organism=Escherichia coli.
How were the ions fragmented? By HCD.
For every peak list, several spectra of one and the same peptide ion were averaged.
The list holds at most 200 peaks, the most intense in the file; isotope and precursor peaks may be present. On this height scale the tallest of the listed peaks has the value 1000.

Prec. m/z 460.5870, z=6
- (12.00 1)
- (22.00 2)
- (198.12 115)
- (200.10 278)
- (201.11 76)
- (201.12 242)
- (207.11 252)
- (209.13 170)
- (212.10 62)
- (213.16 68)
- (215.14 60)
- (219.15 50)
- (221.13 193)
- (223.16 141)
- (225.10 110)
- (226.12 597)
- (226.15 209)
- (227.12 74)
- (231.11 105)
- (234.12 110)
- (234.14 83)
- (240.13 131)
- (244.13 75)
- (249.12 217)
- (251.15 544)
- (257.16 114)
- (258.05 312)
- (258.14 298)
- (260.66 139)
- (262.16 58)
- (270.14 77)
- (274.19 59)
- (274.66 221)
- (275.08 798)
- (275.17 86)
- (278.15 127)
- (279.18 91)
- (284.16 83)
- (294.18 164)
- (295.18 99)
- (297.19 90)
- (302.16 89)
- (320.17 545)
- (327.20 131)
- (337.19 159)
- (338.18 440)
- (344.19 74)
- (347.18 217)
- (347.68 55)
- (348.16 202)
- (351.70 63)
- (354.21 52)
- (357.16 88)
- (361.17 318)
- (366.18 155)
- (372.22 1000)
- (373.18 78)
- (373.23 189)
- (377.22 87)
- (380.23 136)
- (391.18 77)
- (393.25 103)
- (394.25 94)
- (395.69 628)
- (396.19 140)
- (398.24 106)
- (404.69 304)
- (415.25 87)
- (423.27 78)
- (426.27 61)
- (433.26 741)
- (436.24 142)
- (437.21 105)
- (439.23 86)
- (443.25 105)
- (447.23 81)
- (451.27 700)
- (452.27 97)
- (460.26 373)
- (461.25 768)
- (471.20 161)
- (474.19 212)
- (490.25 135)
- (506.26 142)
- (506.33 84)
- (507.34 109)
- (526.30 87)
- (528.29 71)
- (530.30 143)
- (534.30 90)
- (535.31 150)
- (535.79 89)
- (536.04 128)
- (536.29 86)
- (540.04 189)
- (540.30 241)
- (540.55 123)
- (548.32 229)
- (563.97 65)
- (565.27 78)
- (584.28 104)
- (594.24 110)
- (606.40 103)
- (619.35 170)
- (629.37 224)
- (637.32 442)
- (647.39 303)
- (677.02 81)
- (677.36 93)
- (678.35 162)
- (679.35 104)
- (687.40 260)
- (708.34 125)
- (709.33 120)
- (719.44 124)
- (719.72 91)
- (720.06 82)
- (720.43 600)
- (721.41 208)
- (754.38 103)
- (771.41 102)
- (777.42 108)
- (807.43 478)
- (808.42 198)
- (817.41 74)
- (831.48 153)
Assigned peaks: 275.17 y2 +QK; 372.22 y3 +P; 439.23 y24^6; 226.15 b2 +KP; 297.19 b3 +A; 398.24 b4 +T; 526.30 b6 +AG; 719.72 b20+++; 257.16 y2-H2O; 258.14 y2-NH3; 354.21 y3-H2O; 209.13 b2-NH3; 279.18 b3-H2O; 380.23 b4-H2O; 451.27 b5-H2O; 320.17 b7-H2O++; 373.23 y3 M+1; 452.27 b5-H2O M+1; 720.06 b20+++ M+1
Peptide: KPATAGMENRKPVVLQAHLDMVPQK
Chance of being right: 90%
Lower-ranked matches: none close
Formula: C120H204N36O34S2
Backbone bonds with an ion: 8 of 24